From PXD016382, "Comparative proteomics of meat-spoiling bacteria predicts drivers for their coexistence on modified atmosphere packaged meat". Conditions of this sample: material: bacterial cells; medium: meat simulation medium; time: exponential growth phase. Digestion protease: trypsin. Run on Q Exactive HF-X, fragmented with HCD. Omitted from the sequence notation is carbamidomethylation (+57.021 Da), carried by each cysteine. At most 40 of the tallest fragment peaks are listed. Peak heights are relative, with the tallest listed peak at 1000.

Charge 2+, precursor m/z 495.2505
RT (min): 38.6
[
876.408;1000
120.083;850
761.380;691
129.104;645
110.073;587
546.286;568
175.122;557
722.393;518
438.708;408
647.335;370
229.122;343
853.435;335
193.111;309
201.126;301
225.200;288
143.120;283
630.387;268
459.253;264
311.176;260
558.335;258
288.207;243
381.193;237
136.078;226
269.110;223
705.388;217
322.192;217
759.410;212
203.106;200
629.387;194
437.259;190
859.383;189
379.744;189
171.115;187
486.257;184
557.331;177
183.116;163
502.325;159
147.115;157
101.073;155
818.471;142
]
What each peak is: 175.122 [y1], 322.192 [y2], 459.253 [y3], 546.286 [y4], 647.335 [y5], 761.380 [y6], 381.193 [y6++], 876.408 [y7], 438.708 [y7++], 229.122 [b2], 859.383 [y7-NH3], 201.126 [a2], 110.073 [Imm-H], 120.083 [Imm-F]
Putative peptide: IDNTSHFR, probability 0.99
Modifications: none; Elemental formula: C42H64N14O14; Monoisotopic mass: 988.4726 Da; Precursor error: +13.9 ppm; Backbone bonds with an ion: 7 of 7; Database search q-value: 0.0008; Organism: Brochothrix thermosphacta; Precursor neutral mass: 988.486 Da; Cleavage: one end was not made by the enzyme; Residues the ladder does not order: none